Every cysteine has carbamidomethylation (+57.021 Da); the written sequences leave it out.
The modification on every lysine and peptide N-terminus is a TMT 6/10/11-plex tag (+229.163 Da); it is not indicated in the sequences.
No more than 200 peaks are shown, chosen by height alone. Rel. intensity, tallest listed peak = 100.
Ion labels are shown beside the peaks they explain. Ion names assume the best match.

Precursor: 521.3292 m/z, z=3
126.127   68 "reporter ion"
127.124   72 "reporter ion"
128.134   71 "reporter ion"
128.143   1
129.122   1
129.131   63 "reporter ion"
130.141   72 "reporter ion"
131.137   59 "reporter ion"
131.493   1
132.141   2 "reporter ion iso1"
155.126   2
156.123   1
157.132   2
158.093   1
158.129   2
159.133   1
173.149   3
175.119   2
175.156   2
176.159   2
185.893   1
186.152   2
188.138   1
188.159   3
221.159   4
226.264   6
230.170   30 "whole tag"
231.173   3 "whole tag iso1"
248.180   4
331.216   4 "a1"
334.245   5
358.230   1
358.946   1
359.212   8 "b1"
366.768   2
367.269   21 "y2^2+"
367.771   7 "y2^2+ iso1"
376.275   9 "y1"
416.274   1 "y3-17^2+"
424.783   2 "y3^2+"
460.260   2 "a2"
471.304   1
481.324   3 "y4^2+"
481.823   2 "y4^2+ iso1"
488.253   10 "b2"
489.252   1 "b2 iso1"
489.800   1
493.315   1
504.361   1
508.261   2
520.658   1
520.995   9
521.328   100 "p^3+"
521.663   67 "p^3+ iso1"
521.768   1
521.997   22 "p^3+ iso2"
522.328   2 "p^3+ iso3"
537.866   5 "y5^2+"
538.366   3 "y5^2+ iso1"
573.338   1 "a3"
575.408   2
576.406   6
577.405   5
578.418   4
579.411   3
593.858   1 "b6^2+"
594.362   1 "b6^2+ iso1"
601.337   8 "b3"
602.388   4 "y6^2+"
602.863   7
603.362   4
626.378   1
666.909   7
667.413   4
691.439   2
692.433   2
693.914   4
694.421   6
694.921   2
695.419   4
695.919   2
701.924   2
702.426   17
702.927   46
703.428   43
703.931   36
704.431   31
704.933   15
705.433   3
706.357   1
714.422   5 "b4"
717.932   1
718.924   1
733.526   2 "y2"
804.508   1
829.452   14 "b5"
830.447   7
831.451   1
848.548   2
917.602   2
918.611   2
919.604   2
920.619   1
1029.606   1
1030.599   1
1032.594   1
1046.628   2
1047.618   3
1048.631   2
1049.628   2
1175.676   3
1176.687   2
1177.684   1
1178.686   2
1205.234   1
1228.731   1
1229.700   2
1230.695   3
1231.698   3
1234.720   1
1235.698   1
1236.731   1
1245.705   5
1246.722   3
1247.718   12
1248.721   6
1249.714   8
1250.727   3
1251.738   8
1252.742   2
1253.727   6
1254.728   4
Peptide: EELIDKK - 85%; else something unlisted - 15%
Modified residues: only the fixed ones
Precursor mass error: -2.4 ppm
Explained intensity: 63%
Bond coverage: 6 of 6
Measured neutral mass: 1560.966 Da

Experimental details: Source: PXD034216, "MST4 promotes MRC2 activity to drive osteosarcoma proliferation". Species of origin: Homo sapiens. Conditions of this sample: strain: SaOS-2; material: osteosarcoma cells; tmt mix: MST4 overexpression and empty vector control, three replicates each. Digested with trypsin. The peptide ions were fragmented by HCD; the mass spectrometer was Orbitrap Fusion.